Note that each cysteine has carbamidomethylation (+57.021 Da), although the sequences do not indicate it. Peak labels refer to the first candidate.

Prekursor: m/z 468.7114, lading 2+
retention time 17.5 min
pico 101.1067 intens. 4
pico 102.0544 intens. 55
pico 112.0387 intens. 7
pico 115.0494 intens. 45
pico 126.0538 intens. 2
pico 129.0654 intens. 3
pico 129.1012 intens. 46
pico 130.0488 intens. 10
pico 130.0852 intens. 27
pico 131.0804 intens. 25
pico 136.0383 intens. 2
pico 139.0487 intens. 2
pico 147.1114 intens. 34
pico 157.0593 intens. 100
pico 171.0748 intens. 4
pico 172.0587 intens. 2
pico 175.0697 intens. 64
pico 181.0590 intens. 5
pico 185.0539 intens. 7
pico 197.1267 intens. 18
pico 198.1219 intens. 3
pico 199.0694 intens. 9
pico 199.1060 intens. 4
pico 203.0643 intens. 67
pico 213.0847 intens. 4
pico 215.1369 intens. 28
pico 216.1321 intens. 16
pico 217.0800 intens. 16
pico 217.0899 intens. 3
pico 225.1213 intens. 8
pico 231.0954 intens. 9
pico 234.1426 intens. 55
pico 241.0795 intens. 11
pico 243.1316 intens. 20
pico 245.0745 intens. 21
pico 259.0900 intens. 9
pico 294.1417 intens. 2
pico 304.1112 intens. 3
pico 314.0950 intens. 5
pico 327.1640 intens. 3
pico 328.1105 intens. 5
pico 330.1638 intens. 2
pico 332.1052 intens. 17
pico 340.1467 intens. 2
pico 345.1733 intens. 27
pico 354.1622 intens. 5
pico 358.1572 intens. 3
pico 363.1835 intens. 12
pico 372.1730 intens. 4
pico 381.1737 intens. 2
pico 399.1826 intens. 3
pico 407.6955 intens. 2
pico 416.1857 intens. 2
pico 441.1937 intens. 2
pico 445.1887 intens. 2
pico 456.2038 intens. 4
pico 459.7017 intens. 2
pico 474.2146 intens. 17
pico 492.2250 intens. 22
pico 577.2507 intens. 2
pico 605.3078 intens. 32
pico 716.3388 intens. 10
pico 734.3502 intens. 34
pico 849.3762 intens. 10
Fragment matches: y1 +K = 147.11, y2 +S = 234.14, y3 +E = 363.18, y4 +E = 492.23, y5 +L = 605.31, y6 +E = 734.35, y7 +D = 849.38, b2 +SD = 203.06, b3 +E = 332.11, b4 +L = 445.19, y1-H2O = 129.10, y1-NH3 = 130.09, y2-H2O = 216.13, y3-H2O = 345.17, y4-H2O = 474.21, y6-H2O = 716.34, y7-H2O++ = 416.19, b2-H2O = 185.05, b3-H2O = 314.10, a2 = 175.07, a3 = 304.11, precursor-H2O++ = 459.70, ES-H2O internal = 199.07, EL-CO internal = 215.14, ES internal = 217.08, EL-H2O internal = 225.12, EE-CO internal = 231.10, EE-H2O internal = 241.08, EL internal = 243.13, DE internal = 245.07, EE internal = 259.09, DEL-H2O internal = 340.15, ELE-H2O internal = 354.16, DEL internal = 358.16, ELE internal = 372.17, K immonium = 101.11, E immonium = 102.05
Rank 1: SDELEESK
Estimated probability: 99%
Molecular formula: C37H61N9O19
Calculated mass: 935.4084 Da
Mass error: -0.1 ppm
Share of listed intensity explained: 73%
Bond coverage: 7 of 7
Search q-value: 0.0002
Measured neutral mass: 935.408 Da
Residues the ladder does not order: none

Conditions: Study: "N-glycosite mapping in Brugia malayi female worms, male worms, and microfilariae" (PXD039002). Taxon: Brugia malayi. The sample: material: whole worms; time: adult male; treatment: PNGase F deglycosylation in 18O water; extract: total tryptic peptides (no enrichment). Proteins were proteolysed with trypsin. Instrument of acquisition: Q Exactive.